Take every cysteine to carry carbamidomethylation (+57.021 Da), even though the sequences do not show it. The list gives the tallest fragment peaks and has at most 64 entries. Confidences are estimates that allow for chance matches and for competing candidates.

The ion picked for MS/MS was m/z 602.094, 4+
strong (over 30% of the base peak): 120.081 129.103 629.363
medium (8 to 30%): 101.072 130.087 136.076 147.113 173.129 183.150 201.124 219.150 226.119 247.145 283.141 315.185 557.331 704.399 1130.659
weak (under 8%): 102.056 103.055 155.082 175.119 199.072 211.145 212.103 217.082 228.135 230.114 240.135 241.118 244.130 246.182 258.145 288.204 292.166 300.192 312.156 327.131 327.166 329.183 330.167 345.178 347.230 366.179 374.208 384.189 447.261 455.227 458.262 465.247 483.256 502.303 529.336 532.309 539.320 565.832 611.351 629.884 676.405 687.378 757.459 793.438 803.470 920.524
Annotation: 147.113 y_1, 246.182 y_2, 347.230 y_3, 532.309 y_5, 629.363 y_6, 315.185 y_6^2+, 757.459 y_7, 920.524 y_8, 1130.659 y_10, 565.832 y_10^2+, 629.884 y_11^2+, 258.145 b_2, 345.178 b_3, 458.262 b_4, 557.331 b_5, 704.399 b_6, 803.470 b_7, 129.103 y_1-H2O, 130.087 y_1-NH3, 611.351 y_6-H2O, 793.438 y_14-NH3^2+, 240.135 b_2-H2O, 241.118 b_2-NH3, 327.166 b_3-H2O, 539.320 b_5-H2O, 687.378 b_6-NH3, 529.336 a_5, 676.405 a_6, 155.082 int(PG), 173.129 int(SL-CO), 183.150 int(PI-CO), 199.072 int(ES-H2O), 201.124 int(SL), 211.145 int(PI), 212.103 int(QT-H2O), 217.082 int(ES), 219.150 int(VF-CO), 228.135 int(VQ), 230.114 int(QT), 244.130 int(DK), 247.145 int(VF), 283.141 int(PGQ), 292.166 int(YK), 300.192 int(SLV), 312.156 int(ESL-H2O), 329.183 int(VQT), 330.167 int(ESL), 374.208 int(PIY), 384.189 int(PGQT), 447.261 int(SLVF), 483.256 int(PGQTV), 502.303 int(KPIY), 101.072 imm Q, 102.056 imm E, 120.081 imm F, 136.076 imm Y
Interpretation: KESLVFVQTDKPIYKPGQTVK (prob. 0.99)
Elemental formula: C111H181N27O32
Protein match: Alpha-2-macroglobulin (A2M, F6RI47)
Position in protein: 125-145
Neutral mass: 2404.347 Da
Order not fixed by the main ion series: K1-E2, Q8-D10, P12-I13, G17-Q18

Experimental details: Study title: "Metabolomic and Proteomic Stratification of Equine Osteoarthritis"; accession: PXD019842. Species sampled: Equus caballus. Sample conditions: material: synovial fluid; extract: native (no depletion). Digestion was done with trypsin. The mass spectrometer was Q Exactive.